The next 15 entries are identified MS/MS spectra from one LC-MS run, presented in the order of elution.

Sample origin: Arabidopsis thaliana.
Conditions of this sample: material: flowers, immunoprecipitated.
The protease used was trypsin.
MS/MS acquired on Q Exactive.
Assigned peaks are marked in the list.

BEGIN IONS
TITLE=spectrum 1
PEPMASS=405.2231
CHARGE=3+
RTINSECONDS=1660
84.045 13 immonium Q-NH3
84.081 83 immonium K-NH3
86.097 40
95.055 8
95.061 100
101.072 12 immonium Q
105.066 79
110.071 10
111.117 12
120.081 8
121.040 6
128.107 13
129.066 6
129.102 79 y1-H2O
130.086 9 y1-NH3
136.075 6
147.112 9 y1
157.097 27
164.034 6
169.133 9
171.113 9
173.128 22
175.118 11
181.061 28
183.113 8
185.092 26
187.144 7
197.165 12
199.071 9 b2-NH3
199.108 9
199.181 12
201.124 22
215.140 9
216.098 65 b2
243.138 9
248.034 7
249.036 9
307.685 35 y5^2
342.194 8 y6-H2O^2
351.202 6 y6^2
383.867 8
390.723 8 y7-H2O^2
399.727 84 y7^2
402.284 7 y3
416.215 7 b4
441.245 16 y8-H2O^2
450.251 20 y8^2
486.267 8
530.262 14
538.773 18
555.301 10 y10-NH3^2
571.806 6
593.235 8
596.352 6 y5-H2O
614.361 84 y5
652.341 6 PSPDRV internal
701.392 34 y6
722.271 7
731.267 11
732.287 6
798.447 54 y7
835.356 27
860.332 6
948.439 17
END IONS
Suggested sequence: SQVTPSPDRVK
Est. probability: 99%
Elemental formula: C51H88N16O18
Cleavages seen: 7 of 10
Measured neutral mass: 1212.647 Da
Order not fixed by the main ion series: S1-Q2, P7-D8, R9-V10

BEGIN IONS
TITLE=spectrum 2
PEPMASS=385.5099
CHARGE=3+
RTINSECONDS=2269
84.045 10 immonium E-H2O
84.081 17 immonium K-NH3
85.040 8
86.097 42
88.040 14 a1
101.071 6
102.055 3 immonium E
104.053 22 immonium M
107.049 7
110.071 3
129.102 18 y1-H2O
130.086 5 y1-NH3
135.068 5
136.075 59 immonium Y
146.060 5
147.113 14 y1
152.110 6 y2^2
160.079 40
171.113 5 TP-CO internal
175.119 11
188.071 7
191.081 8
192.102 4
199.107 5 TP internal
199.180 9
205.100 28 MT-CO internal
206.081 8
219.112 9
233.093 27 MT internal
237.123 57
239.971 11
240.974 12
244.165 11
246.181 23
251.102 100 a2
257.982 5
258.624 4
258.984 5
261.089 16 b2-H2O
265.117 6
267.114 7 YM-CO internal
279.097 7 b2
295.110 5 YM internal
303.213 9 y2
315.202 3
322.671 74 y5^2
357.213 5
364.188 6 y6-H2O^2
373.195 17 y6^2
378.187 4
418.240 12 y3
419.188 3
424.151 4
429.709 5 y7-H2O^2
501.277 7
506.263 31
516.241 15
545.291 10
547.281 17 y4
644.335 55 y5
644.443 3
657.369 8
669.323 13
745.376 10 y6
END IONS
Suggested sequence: DYMTPEDRK
Est. probability: 99%
Elemental formula: C48H75N13O18S
Cleavages seen: 7 of 8
Measured neutral mass: 1153.508 Da
Order not fixed by the main ion series: D1-Y2

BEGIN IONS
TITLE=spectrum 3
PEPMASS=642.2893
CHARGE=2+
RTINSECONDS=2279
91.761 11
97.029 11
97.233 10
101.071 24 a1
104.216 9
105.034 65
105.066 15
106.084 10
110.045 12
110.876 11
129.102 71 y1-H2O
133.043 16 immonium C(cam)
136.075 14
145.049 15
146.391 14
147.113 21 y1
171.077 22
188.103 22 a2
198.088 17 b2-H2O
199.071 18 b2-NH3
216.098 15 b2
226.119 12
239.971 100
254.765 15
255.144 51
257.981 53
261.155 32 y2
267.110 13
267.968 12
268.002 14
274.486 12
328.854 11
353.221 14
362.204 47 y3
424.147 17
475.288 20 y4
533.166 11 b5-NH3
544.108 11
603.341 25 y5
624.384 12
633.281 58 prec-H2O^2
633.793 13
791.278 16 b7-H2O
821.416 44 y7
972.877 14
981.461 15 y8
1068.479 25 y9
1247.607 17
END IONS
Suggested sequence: QSSC(cam)SMQLTNK
Est. probability: 99%
Elemental formula: C49H86N16O20S2
Cleavages seen: 8 of 10
Measured neutral mass: 1282.564 Da
Order not fixed by the main ion series: Q1-S2, S5-M6

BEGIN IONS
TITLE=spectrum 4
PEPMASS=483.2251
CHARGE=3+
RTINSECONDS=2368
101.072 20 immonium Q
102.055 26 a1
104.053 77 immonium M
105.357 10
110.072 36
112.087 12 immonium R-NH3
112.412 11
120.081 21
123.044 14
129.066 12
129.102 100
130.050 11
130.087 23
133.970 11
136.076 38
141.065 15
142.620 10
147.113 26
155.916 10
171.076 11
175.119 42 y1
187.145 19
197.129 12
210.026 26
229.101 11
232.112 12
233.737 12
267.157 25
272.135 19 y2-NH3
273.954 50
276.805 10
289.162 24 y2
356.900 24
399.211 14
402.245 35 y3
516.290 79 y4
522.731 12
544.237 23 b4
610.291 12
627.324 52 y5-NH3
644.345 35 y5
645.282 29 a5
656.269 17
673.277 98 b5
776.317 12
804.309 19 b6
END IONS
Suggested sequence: EREEEMQNLNR
Est. probability: 99%
Elemental formula: C56H94N20O23S
Cleavages seen: 7 of 10
Measured neutral mass: 1446.653 Da
Order not fixed by the main ion series: E1-E4

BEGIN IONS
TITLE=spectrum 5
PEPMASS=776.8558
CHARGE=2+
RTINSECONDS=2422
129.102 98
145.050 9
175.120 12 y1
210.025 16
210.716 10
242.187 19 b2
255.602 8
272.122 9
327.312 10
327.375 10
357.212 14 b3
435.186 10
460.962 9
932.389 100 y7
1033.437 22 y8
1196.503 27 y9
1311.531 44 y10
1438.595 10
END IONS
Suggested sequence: LKDYTPC(cam)QEQDR
Est. probability: 90%
Elemental formula: C64H101N19O24S
Cleavages seen: 5 of 11
Measured neutral mass: 1551.697 Da
Order not fixed by the main ion series: L1-K2, P6-D11

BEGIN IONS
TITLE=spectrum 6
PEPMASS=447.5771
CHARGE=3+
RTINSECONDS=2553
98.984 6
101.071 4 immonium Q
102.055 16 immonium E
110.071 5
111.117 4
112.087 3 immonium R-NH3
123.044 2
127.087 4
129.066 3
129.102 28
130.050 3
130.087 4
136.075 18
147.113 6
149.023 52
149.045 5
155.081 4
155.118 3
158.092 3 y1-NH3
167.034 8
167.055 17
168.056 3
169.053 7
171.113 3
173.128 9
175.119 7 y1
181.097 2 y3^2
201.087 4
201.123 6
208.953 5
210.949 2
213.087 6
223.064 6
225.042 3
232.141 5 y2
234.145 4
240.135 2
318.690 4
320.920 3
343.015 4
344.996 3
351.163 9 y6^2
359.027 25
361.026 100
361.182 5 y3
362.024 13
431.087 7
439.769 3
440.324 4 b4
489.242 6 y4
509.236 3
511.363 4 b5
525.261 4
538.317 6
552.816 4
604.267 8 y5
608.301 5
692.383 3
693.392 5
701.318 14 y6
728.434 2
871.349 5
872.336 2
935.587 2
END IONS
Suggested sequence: KVLVAEPDQEGR
Est. probability: 90%
Elemental formula: C57H97N17O20
Cleavages seen: 8 of 11
Measured neutral mass: 1339.709 Da
Order not fixed by the main ion series: K1-V4

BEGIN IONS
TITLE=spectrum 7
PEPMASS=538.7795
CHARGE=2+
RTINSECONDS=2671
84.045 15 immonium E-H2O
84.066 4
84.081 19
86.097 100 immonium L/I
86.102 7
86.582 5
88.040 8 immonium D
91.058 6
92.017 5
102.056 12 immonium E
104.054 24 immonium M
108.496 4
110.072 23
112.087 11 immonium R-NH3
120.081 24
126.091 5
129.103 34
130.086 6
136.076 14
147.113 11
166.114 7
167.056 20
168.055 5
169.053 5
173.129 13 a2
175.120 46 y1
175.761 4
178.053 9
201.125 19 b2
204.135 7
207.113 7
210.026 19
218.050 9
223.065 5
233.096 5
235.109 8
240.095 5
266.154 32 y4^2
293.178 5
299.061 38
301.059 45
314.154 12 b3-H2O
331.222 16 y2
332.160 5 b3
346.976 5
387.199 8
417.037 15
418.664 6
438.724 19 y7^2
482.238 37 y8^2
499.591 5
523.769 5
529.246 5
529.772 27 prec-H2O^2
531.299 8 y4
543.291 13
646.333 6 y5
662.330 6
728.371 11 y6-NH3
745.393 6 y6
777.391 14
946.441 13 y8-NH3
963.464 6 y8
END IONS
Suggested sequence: ISMVDAERR
Est. probability: 99%
Elemental formula: C43H77N15O15S
Cleavages seen: 7 of 8
Measured neutral mass: 1075.544 Da
Order not fixed by the main ion series: A6-E7

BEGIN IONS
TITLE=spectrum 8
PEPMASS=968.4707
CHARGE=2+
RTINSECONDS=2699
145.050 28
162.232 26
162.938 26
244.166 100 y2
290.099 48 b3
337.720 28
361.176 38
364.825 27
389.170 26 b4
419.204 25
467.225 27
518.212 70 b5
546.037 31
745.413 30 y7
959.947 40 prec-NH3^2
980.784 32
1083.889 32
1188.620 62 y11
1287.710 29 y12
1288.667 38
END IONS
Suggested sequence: SSDVEMVDAEKSSAKQPK
Est. probability: 90%
Elemental formula: C79H134N22O32S
Cleavages seen: 7 of 17
Measured neutral mass: 1934.927 Da
Order not fixed by the main ion series: S1-D3, D8-K11, S12-Q16, P17-K18

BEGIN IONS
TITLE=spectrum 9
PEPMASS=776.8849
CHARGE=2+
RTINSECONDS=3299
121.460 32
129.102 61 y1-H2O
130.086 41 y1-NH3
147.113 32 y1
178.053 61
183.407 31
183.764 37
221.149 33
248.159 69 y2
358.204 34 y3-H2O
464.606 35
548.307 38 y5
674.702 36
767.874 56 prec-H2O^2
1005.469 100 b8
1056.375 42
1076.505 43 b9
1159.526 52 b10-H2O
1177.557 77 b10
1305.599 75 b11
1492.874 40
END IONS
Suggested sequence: SLFRQEEDATQTK
Est. probability: 90%
Elemental formula: C65H105N19O25
Cleavages seen: 5 of 12
Measured neutral mass: 1551.755 Da
Order not fixed by the main ion series: S1-D8

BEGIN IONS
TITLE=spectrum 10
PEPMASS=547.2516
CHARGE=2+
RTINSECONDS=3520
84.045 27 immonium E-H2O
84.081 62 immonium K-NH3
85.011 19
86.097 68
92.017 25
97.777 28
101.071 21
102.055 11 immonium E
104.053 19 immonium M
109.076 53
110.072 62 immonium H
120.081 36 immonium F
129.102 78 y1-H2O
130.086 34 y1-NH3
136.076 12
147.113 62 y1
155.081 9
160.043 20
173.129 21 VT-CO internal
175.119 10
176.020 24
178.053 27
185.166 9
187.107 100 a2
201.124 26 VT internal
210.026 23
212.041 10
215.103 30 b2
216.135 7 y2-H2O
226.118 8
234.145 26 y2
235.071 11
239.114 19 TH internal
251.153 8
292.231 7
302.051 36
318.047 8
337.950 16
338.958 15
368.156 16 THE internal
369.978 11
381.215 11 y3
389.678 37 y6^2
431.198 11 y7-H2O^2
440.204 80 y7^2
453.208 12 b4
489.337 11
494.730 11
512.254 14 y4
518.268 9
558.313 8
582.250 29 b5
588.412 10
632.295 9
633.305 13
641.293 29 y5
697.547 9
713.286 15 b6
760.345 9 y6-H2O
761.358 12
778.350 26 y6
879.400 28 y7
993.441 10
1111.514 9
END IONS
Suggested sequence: DVTHEMFSK
Est. probability: 99%
Elemental formula: C47H72N12O16S
Cleavages seen: 7 of 8
Measured neutral mass: 1092.489 Da
Order not fixed by the main ion series: D1-V2

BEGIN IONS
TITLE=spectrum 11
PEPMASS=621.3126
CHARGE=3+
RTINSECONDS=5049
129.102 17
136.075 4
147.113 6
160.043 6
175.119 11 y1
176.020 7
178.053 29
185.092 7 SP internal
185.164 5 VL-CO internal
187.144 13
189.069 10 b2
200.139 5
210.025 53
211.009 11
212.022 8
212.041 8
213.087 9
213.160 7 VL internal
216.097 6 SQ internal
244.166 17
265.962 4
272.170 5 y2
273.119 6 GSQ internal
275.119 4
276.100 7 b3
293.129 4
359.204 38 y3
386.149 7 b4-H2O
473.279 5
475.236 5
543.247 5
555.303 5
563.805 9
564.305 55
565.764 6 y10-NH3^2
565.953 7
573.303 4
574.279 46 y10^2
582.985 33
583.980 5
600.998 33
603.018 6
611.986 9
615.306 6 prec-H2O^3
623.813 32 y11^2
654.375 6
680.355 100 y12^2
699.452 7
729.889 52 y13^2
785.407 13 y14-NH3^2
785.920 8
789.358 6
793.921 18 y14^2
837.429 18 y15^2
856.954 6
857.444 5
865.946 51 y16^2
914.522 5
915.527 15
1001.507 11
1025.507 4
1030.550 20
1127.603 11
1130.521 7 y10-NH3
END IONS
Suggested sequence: MGSQVLVPFRGSEDSPR
Est. probability: 99%
Elemental formula: C79H128N24O26S
Cleavages seen: 10 of 16
Measured neutral mass: 1860.916 Da
Order not fixed by the main ion series: P8-D14

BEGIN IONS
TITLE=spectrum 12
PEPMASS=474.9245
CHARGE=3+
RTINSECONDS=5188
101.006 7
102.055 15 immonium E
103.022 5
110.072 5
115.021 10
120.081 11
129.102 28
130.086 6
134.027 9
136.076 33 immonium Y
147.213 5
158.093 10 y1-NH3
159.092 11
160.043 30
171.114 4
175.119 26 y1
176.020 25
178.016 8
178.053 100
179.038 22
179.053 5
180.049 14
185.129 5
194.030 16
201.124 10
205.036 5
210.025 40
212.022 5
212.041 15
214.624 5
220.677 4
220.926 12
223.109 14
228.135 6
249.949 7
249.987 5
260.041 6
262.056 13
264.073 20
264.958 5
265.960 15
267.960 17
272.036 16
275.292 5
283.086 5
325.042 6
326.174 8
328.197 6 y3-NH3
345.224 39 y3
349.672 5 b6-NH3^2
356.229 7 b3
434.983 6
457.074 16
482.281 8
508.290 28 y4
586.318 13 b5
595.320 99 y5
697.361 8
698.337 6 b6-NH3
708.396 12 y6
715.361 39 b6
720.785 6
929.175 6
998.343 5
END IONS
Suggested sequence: KNLTEEISYGLR
Est. probability: 99%
Elemental formula: C62H103N17O21
Cleavages seen: 7 of 11
Measured neutral mass: 1421.752 Da
Order not fixed by the main ion series: K1-L3, T4-E5, G10-L11

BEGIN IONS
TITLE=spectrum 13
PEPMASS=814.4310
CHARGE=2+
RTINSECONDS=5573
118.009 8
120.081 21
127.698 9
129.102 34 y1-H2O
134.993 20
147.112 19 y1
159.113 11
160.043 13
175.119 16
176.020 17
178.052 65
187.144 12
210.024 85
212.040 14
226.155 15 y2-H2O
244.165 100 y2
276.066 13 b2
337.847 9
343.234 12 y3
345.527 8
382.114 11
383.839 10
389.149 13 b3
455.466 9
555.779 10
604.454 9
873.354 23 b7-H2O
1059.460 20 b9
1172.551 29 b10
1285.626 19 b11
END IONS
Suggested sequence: DC(cam)IYHTTPALIVPK
Est. probability: 99%
Elemental formula: C74H118N18O21S
Cleavages seen: 7 of 13
Measured neutral mass: 1626.847 Da
Order not fixed by the main ion series: D1-C2, Y4-A9

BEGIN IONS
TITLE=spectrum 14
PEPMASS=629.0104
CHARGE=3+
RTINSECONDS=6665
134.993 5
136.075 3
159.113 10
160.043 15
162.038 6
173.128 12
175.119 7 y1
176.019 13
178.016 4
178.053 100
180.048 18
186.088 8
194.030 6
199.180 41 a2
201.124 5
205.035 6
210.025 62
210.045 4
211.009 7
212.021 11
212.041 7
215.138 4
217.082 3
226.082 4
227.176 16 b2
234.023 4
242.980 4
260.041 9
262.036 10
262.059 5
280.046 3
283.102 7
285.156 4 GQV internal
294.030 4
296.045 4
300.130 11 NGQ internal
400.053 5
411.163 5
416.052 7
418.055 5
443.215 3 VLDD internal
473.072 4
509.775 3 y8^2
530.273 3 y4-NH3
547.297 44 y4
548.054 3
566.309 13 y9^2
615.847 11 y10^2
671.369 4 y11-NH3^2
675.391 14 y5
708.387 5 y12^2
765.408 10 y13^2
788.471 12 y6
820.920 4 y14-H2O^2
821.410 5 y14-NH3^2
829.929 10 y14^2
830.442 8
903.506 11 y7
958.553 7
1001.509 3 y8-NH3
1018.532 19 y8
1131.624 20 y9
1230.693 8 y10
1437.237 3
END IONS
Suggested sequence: LLENGQVLDDIKPFQR
Est. probability: 99%
Elemental formula: C84H137N23O26
Cleavages seen: 11 of 15
Measured neutral mass: 1884.009 Da
Order not fixed by the main ion series: G5-Q6, P13-Q15

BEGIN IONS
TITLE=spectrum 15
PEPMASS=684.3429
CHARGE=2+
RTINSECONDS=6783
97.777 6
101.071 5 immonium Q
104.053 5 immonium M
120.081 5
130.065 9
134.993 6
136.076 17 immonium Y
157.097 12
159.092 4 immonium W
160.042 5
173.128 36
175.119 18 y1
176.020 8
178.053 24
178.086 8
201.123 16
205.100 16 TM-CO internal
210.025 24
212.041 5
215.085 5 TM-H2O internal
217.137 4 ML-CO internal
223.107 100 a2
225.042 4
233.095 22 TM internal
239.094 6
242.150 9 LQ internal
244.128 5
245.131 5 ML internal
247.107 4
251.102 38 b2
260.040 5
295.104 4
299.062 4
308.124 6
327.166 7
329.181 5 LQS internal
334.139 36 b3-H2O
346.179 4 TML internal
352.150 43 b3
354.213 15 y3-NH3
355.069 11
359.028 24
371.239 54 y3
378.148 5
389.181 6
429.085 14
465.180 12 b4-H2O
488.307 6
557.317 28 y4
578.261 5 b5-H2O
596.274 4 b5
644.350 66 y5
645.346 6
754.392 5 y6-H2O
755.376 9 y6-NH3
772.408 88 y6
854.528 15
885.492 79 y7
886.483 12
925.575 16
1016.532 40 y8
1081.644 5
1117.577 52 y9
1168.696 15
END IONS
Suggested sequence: SYTMLQSWPVR
Est. probability: 99%
Elemental formula: C62H94N16O17S
Cleavages seen: 8 of 10
Measured neutral mass: 1366.671 Da
Order not fixed by the main ion series: S1-Y2, P9-V10
Another precursor seems to contribute: TVSGVAGPLVILDK (2+, m/z 684.91): b2 = 201.123 | y4 = 488.307 | y8 = 854.528 | y9 = 925.575 | y12 = 1168.696